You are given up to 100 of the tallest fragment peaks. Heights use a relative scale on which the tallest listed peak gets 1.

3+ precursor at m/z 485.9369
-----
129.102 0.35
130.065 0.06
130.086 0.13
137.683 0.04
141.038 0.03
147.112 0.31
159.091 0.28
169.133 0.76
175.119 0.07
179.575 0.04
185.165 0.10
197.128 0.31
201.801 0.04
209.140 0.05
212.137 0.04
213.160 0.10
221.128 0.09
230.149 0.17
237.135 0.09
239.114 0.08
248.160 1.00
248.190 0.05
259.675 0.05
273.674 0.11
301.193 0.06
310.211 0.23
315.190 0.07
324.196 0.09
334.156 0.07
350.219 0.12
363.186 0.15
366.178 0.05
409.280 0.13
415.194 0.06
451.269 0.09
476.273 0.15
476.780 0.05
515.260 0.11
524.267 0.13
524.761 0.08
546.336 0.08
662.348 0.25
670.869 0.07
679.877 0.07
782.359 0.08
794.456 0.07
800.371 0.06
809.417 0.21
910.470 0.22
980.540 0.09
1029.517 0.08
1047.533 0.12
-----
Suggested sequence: PVLVHTFWIDTK
Estimated probability: 99%
PTMs: none
Elemental formula: C71H106N16O17
Theoretical neutral mass: 1454.7922 Da
Mass error: -2.3 ppm
Protein: Metaxin-1 (MTX1, Q13505)
Location: 255-266
Neutral mass: 1454.789 Da
Peptide ends: one end was not made by the enzyme
Order not fixed by the main ion series: none
What each peak is: 147.112 -> y1 +K, 248.160 -> y2 +T, 363.186 -> y3 +D, 476.273 -> y4 +I, 662.348 -> y5 +W, 809.417 -> y6 +F, 910.470 -> y7 +T, 1047.533 -> y8 +H, 524.267 -> y8^2, 679.877 -> y11^2 +VLV, 197.128 -> b2 +PV, 310.211 -> b3 +L, 409.280 -> b4 +V, 546.336 -> b5 +H, 273.674 -> b5^2, 324.196 -> b6^2 +T, 794.456 -> b7 +F, 980.540 -> b8 +W, 129.102 -> y1-H2O, 130.086 -> y1-NH3, 230.149 -> y2-H2O, 1029.517 -> y8-H2O, 515.260 -> y8-H2O^2, 670.869 -> y11-H2O^2, 315.190 -> b6-H2O^2, 169.133 -> a2, 185.165 -> internal VL-CO, 209.140 -> internal VH-CO, 213.160 -> internal VL, 237.135 -> internal VH, 239.114 -> internal HT, 334.156 -> internal FW, 350.219 -> internal LVH, 415.194 -> internal WID, 451.269 -> internal LVHT, 159.091 -> immonium W

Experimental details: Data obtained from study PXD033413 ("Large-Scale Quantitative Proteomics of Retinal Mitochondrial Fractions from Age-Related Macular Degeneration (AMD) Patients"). Derived from Homo sapiens. The enzyme used for digestion was trypsin. Instrument of acquisition: Orbitrap Fusion Lumos.